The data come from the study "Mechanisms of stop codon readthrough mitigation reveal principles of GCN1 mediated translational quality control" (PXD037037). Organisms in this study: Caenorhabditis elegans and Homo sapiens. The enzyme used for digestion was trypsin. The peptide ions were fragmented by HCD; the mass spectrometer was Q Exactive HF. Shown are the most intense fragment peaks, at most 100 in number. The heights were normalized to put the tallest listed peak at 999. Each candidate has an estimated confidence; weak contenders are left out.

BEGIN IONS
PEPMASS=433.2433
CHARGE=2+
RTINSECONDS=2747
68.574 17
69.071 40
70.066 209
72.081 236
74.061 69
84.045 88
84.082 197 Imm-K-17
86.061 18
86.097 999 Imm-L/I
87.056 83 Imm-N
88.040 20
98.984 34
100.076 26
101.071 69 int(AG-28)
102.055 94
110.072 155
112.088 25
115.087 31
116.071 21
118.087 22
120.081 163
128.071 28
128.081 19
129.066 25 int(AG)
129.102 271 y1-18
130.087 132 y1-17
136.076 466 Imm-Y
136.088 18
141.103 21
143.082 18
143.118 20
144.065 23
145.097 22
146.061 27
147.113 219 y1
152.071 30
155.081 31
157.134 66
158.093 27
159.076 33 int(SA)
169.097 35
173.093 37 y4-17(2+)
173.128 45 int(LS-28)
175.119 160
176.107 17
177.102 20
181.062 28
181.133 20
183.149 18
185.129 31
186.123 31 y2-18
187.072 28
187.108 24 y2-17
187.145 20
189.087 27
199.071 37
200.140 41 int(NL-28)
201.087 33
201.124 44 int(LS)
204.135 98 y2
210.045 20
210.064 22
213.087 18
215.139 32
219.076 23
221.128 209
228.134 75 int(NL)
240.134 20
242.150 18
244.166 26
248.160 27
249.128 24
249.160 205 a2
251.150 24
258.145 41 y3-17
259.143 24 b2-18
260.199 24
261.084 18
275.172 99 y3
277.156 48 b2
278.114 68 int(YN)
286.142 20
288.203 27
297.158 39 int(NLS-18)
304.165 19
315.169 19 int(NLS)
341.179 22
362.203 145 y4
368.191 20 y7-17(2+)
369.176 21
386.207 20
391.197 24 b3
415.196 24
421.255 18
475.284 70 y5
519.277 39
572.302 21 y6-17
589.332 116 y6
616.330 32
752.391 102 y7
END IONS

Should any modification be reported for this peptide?
None.

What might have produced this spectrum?
IYNLSAGK 99%